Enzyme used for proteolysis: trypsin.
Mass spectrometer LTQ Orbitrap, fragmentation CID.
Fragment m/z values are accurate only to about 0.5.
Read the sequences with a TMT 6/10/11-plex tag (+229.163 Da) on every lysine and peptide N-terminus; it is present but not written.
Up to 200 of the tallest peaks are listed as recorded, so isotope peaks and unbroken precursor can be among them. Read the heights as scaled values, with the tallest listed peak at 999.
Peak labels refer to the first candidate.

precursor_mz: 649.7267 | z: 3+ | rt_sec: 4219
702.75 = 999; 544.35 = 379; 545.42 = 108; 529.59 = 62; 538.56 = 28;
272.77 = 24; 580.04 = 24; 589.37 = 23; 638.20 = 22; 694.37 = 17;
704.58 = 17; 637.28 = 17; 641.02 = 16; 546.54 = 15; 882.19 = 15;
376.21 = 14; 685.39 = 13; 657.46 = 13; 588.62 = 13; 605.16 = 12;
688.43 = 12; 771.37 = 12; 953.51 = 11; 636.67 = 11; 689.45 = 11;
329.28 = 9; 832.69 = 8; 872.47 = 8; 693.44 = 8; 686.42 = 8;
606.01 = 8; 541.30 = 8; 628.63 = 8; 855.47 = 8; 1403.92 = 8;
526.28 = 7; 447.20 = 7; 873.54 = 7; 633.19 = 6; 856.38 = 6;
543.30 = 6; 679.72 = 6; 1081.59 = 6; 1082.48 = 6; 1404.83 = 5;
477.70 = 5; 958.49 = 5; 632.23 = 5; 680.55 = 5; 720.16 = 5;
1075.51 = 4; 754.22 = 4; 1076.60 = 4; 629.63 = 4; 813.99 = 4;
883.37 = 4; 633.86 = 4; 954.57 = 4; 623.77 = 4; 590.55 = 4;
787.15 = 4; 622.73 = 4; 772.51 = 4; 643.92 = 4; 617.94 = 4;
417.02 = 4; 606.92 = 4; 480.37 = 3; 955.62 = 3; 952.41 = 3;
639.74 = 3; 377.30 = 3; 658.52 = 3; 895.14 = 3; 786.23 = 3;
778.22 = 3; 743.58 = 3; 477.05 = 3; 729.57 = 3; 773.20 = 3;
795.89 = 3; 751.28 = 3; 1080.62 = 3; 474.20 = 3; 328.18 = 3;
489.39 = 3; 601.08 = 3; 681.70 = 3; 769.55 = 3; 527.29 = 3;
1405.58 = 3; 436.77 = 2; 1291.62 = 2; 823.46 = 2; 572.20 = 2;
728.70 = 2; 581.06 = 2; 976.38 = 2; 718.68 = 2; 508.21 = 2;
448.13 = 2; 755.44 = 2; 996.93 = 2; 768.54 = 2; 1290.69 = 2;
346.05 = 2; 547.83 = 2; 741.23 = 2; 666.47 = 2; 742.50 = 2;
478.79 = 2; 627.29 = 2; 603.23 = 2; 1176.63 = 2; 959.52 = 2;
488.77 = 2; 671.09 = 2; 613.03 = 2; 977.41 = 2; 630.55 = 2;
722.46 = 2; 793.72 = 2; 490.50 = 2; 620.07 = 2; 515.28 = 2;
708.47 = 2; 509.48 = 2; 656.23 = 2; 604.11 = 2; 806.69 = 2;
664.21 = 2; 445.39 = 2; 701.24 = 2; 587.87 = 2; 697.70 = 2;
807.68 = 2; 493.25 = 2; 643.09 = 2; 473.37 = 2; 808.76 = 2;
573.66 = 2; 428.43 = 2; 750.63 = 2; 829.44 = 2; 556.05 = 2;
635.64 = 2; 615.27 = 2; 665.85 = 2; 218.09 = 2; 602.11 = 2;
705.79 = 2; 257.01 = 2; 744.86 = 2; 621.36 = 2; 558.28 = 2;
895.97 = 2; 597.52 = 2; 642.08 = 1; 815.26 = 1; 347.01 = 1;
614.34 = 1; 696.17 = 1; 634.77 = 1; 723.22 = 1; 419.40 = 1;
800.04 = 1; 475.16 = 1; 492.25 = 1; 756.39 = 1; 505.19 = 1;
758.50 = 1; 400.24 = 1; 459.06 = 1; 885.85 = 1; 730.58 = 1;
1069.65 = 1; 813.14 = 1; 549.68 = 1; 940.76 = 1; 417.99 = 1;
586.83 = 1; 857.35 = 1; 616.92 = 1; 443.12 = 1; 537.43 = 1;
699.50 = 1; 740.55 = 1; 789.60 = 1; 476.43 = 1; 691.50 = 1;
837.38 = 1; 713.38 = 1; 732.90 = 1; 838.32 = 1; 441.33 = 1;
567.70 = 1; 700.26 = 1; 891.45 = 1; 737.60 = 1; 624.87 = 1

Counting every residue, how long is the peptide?
It has 14 residues.

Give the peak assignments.
544.35 y3, 272.77 y3++, 538.56 b8++, 702.75 b11++, 580.04 b9-H2O++, 545.42 y3 iso1

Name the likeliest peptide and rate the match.
1. TQLIFGSVTNIPAK	0.99

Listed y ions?
y3.

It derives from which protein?
Anaphase-promoting complex subunit 1 (ANAPC1, Q9H1A4), residues 464 to 477.